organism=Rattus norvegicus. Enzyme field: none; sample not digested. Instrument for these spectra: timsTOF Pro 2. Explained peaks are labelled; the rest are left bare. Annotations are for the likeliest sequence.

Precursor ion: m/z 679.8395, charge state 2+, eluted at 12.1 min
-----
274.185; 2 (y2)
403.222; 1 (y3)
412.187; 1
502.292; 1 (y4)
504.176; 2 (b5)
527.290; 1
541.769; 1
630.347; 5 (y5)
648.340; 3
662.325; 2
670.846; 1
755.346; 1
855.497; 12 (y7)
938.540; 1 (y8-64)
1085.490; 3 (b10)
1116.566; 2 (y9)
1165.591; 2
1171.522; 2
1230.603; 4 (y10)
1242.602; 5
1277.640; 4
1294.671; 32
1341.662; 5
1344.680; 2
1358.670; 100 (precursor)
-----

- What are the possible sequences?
  GANNM(+15.99)PKQVEVR
Certainty: secure

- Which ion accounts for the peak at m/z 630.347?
  The peak at m/z 630.347 is assigned to y5, which represents the last 5 residues (QVEVR), charge 1+.

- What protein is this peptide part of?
  Excitatory amino acid transporter 2 (Slc1a2, P31596), residues 6 to 17 (other genes whose proteins hold it: 4).